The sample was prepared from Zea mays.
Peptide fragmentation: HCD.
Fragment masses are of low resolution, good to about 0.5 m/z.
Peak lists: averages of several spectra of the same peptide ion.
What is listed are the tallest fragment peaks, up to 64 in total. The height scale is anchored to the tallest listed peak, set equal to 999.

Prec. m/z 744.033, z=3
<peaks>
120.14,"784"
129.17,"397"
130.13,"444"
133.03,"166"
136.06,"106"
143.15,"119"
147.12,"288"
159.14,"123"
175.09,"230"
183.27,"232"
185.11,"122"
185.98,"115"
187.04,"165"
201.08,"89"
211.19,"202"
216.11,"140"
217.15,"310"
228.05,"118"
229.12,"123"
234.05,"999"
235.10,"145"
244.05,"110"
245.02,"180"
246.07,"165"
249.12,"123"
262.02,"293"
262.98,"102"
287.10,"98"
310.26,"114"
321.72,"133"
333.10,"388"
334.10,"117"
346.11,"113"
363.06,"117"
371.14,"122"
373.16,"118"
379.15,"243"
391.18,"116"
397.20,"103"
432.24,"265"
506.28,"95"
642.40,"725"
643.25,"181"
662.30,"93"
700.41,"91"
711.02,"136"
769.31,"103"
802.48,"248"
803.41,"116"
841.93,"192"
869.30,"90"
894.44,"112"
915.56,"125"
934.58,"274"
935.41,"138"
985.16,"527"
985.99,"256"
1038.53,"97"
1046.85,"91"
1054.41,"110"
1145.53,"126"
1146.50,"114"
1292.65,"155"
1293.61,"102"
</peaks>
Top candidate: NFTGQFDKFDDLC(cam)PLVSVK (confidence 99%)
Formula: C101H152N24O31S | Calculated monoisotopic mass: 2229.0776 Da | Share of listed intensity explained: 60% | Cleavages seen: 12 of 18
Peak annotations: 147.12 (y1), 333.10 (y3), 432.24 (y4), 642.40 (y6), 321.72 (y6++), 802.48 (y7), 915.56 (y8), 1145.53 (y10), 1292.65 (y11), 711.02 (y12++), 841.93 (y14++), 934.58 (y16++), 985.16 (y17++), 262.02 (b2), 363.06 (b3), 129.17 (y1-H2O), 130.13 (y1-NH3), 229.12 (y2-NH3), 244.05 (b2-H2O), 245.02 (b2-NH3), 346.11 (b3-NH3), 234.05 (a2), 120.14 (imm(F)), 643.25 (y6 13C), 803.41 (y7 13C), 1146.50 (y10 13C), 1293.61 (y11 13C)